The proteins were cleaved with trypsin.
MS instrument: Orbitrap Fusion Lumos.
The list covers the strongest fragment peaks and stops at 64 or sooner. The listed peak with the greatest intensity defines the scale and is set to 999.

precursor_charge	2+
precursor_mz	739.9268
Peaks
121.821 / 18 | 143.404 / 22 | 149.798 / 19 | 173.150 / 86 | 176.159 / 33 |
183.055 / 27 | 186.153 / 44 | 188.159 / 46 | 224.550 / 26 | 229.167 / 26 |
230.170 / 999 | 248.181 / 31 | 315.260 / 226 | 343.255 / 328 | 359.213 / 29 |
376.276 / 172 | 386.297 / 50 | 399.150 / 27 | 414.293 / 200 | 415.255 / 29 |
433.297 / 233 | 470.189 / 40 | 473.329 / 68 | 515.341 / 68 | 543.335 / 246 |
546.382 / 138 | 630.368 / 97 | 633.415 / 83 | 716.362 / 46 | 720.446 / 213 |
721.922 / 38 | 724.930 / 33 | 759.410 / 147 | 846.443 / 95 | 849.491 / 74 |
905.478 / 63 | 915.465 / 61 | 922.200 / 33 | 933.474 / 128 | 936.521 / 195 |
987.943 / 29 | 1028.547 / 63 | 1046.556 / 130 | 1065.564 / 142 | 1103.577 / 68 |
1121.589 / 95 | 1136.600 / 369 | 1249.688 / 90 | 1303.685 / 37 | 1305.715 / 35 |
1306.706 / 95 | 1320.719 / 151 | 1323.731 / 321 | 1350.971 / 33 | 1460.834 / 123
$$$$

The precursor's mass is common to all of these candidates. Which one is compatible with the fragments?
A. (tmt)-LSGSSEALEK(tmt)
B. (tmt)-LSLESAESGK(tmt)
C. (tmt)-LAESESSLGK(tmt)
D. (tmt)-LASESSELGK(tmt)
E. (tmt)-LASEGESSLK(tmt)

(tmt)-LAESESSLGK(tmt), listed as C. Matching b and y ions: 4 for A, 6 for B, 18 for C, 12 for D and 8 for E.

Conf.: very high
Assignments:
- 230.170: cleaved tag
- 1136.600: y9
- 343.255: b1
- 543.335: b3
- 433.297: y2
- 315.260: a1
- 720.446: y5
- 414.293: b2
- 936.521: y7
- 376.276: y1
- 759.410: b5
- 1065.564: y8
- 546.382: y3
- 1046.556: b8
- 933.474: b7
- 630.368: b4
- 846.443: b6
- 633.415: y4
- 849.491: y6
- 1103.577: b9
- 515.341: a3
- 1028.547: b8-H2O
- 905.478: a7
- 915.465: b7-H2O
- 386.297: a2